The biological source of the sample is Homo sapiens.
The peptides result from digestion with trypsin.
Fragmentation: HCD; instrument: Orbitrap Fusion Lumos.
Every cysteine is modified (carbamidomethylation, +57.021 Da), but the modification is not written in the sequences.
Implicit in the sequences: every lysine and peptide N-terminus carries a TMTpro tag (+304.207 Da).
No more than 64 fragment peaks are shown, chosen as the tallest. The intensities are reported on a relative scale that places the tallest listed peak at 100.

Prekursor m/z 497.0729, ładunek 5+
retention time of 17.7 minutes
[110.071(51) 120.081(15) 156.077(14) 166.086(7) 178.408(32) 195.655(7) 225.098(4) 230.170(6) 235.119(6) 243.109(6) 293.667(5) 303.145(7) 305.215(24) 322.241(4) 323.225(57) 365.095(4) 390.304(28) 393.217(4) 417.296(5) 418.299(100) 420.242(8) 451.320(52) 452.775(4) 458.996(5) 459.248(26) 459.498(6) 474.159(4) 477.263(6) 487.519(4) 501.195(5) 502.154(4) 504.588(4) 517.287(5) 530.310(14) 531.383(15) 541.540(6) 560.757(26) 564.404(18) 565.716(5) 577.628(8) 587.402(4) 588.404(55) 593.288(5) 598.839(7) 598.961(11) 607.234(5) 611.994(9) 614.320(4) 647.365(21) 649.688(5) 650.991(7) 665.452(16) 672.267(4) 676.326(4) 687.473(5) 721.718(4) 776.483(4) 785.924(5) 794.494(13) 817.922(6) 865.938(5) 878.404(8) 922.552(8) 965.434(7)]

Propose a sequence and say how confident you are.
- ILGVCGM(ox)HPHHQETLK, 0.99

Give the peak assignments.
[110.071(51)[immonium H] 120.081(15)[unassigned] 156.077(14)[unassigned] 166.086(7)[unassigned] 178.408(32)[unassigned] 195.655(7)[unassigned] 225.098(4)[unassigned] 230.170(6)[unassigned] 235.119(6)[internal HP] 243.109(6)[unassigned] 293.667(5)[unassigned] 303.145(7)[unassigned] 305.215(24)[whole tag] 322.241(4)[unassigned] 323.225(57)[unassigned] 365.095(4)[internal CGM(ox)] 390.304(28)[a1] 393.217(4)[unassigned] 417.296(5)[unassigned] 418.299(100)[b1] 420.242(8)[unassigned] 451.320(52)[y1] 452.775(4)[y5-18^2] 458.996(5)[unassigned] 459.248(26)[unassigned] 459.498(6)[unassigned] 474.159(4)[unassigned] 477.263(6)[unassigned] 487.519(4)[unassigned] 501.195(5)[unassigned] 502.154(4)[internal CGM(ox)H] 504.588(4)[unassigned] 517.287(5)[unassigned] 530.310(14)[y6^2] 531.383(15)[b2] 541.540(6)[unassigned] 560.757(26)[unassigned] 564.404(18)[y2] 565.716(5)[unassigned] 577.628(8)[unassigned] 587.402(4)[unassigned] 588.404(55)[b3] 593.288(5)[unassigned] 598.839(7)[y7^2] 598.961(11)[y12^3] 607.234(5)[unassigned] 611.994(9)[unassigned] 614.320(4)[unassigned] 647.365(21)[y8^2] 649.688(5)[unassigned] 650.991(7)[y14^3] 665.452(16)[y3] 672.267(4)[unassigned] 676.326(4)[unassigned] 687.473(5)[b4] 721.718(4)[unassigned] 776.483(4)[y4-18] 785.924(5)[y11-64^2] 794.494(13)[y4] 817.922(6)[y11^2] 865.938(5)[unassigned] 878.404(8)[unassigned] 922.552(8)[y5] 965.434(7)[unassigned]]

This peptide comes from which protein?
Caspase-2 (CASP2, P42575), residues 26 to 41.